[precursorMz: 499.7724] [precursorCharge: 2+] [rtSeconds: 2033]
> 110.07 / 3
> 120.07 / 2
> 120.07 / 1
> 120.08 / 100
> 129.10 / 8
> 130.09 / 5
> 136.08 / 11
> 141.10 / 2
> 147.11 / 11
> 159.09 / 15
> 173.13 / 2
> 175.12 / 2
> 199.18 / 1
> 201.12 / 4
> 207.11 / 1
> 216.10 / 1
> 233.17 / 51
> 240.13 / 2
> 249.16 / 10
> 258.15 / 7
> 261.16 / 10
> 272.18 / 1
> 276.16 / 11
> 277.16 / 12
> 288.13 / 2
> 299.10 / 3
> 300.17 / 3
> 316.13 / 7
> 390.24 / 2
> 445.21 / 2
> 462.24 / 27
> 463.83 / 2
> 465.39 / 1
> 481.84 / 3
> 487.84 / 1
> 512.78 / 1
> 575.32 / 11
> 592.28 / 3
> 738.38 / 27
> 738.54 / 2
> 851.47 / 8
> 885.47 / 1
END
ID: FLYIWEK (0.99)
Elemental formula: C52H71N9O11
Mass error: +2.9 ppm
Intensity explained: 90%
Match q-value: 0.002
Peak assignments:
y1	147.11
y2	276.16
y3	462.24
y4	575.32
y5	738.38
y6	851.47
b2	261.16
y1-18	129.10
y1-17	130.09
y2-18	258.15
y3-17	445.21
a2	233.17
int. LY-28	249.16
int. IW-28	272.18
int. LY	277.16
int. WE-28	288.13
int. IW	300.17
int. WE	316.13
int. LYI	390.24
int. YIWE	592.28
immonium F	120.08
immonium Y	136.08
immonium W	159.09

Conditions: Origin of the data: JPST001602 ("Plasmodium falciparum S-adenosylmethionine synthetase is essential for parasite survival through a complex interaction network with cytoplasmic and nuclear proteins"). The study characterises S-adenosylmethionine synthetase (PfSAMS) of Plasmodium falciparum with a conditional knockdown and proximity-dependent biotin identification (BioID). Parasite lines expressing PfSAMS fused to GFP-BirA were biotin-labelled, and biotinylated proteins from schizonts or gametocytes were enriched on streptavidin and compared with controls to define the PfSAMS interaction network. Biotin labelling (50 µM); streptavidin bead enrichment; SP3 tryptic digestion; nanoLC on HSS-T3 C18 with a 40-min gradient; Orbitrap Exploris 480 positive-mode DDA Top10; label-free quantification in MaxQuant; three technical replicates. Sample details: organism: Plasmodium falciparum; strain: NF54; extract: streptavidin pull-down of biotinylated proteins; method: nanoLC-MS/MS Orbitrap Exploris 480 DDA positive mode. The protease used was trypsin. Tandem mass spectra were obtained by HCD.